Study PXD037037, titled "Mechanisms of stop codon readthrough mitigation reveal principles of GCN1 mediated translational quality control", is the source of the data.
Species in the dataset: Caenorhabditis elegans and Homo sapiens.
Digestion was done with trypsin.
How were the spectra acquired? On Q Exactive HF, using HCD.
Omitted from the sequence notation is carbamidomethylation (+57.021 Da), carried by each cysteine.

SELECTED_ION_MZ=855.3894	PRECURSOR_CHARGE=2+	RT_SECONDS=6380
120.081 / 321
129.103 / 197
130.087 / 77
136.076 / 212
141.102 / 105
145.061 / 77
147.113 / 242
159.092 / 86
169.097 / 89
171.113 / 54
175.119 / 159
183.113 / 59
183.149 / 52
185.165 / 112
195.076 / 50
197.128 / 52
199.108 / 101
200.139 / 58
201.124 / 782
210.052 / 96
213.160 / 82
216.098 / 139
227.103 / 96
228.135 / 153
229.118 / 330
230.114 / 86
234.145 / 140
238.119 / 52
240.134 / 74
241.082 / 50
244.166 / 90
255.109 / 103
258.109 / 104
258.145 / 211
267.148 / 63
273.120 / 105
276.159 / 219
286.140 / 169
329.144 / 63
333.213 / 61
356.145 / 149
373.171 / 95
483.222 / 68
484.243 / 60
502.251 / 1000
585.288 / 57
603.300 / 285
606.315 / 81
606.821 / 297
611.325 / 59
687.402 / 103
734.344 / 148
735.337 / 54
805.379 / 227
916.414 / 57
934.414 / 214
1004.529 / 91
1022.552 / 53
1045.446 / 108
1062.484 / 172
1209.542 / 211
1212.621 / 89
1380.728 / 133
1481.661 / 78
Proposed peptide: DIGSQFQEAMTPEEK (confident, 99%)
Modifications: none
Error: +1.7 ppm
Intensity explained: 69%
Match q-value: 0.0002
Species: Caenorhabditis elegans
Neutral mass: 1708.764 Da
Order taken from the database: D1-I2, P12-E13
Ions assigned: Imm-F 120.081; y1-H2O 129.103; y1-NH3 130.087; int GS 145.061; y1 147.113; int IG 171.113; int TP 199.108; a2 201.124; int SQ 216.098; int PE 227.103; b2 229.118; int QE-CO 230.114; int GSQ-H2O 255.109; int QE 258.109; a3 258.145; int GSQ 273.120; y2 276.159; b3 286.140; int QEA 329.144; int PEE 356.145; b4 373.171; b5-H2O 483.222; y4-H2O 484.243; y4 502.251; y5-H2O 585.288; y5 603.300; y6 734.344; y7 805.379; y8-H2O 916.414; y8 934.414; y9-NH3 1045.446; y9 1062.484; y10 1209.542; y13 1481.661